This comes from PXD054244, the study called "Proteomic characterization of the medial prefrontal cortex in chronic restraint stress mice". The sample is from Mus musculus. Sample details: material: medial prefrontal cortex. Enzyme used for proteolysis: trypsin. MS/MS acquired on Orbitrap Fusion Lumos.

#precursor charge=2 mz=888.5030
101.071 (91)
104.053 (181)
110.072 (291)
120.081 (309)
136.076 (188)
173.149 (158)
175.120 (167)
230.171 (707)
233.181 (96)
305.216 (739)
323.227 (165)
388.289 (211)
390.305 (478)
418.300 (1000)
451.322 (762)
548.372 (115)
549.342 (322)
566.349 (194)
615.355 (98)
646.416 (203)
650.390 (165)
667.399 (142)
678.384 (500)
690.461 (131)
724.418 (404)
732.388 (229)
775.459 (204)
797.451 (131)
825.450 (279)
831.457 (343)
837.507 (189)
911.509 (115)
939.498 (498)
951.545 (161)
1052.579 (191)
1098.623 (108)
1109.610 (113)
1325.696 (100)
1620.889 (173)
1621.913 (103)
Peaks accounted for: b1 = 418.300 | y1 = 451.322 | tag ion = 305.216 | b3 = 678.384 | b5 = 939.498 | a1 = 390.305 | y4 = 724.418 | b2 = 549.342 | Imm-F = 120.081 | b4 = 825.450 | y2 = 566.349 | b6 = 1052.579 | y5 = 837.507 | Imm-M = 104.053 | a3 = 650.390 | y6 = 951.545 | y3 = 667.399 | b7 = 1109.610 | y7 = 1098.623 | b9 = 1325.696
Best match: (tmtpro)-LMEFNLGTDK(tmtpro)
Probability correct: 0.99
Mods: a TMTpro tag on the N-terminus and a TMTpro tag on K10 | Elemental formula: C67[13C]14H132N14[15N]4O23S | Intensity explained: 64% | Cleavages seen: 9 of 9 | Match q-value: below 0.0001 | From protein: Exocyst complex component 5 (Exoc5, Q3TPX4) | Organism: Mus musculus | Measured neutral mass: 1774.991 Da | Residues the ladder does not order: none